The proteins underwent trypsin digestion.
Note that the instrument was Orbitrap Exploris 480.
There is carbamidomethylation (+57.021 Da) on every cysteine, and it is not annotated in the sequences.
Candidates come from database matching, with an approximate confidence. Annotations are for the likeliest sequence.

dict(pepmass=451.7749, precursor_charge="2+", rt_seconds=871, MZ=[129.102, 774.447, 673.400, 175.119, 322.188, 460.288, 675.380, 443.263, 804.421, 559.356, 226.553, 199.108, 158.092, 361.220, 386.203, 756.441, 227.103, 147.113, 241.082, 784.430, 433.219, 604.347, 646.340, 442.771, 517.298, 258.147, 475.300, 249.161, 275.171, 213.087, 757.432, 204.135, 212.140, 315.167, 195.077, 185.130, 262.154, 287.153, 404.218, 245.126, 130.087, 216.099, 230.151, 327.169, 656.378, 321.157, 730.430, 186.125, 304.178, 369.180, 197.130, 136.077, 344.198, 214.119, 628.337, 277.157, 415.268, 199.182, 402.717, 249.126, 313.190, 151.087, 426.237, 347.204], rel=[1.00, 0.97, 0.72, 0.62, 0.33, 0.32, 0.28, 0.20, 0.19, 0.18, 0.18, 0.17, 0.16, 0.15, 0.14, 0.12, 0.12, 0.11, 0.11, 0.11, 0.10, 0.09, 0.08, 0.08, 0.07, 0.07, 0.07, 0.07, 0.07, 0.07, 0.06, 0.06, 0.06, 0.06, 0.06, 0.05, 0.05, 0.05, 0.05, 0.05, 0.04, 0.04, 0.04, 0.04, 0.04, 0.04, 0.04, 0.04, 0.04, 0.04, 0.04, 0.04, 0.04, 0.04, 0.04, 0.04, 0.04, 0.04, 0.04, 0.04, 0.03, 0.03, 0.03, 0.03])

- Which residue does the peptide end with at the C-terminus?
  R (arginine).

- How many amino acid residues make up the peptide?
  Residue count: 8.

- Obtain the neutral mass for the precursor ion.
  With 1.00728 as the proton mass, (m/z − 1.00728) × 2 = 901.535 Da.

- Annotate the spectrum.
  * 175.119 = y1+ +R
* 262.154 = y2+ +S
* 361.220 = y3+ +V
* 460.288 = y4+ +V
* 559.356 = y5+ +V
* 673.400 = y6+ +N
* 774.447 = y7+ +T
* 230.151 = b2+ +KT
* 443.263 = b4+ +NV
* 158.092 = y1-NH3+
* 245.126 = y2-NH3+
* 656.378 = y6-NH3+
* 756.441 = y7-H2O+
* 212.140 = b2-H2O+
* 327.169 = b3-NH3+
* 426.237 = b4-NH3+
* 415.268 = a4+
* 442.771 = precursor-H2O++
* 186.125 = int. NV-CO
* 214.119 = int. NV
* 216.099 = int. TN
* 313.190 = int. NVV
* 315.167 = int. TNV

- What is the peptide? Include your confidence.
  KTNVVVSR - 99%

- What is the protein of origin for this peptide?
  (E)-4-hydroxy-3-methyl-but-2-enyl pyrophosphate reductase (Ferpe_1885, H9UEJ1), residues 476 to 483.

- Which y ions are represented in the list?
  y1, y2, y3, y4, y5, y6 and y7.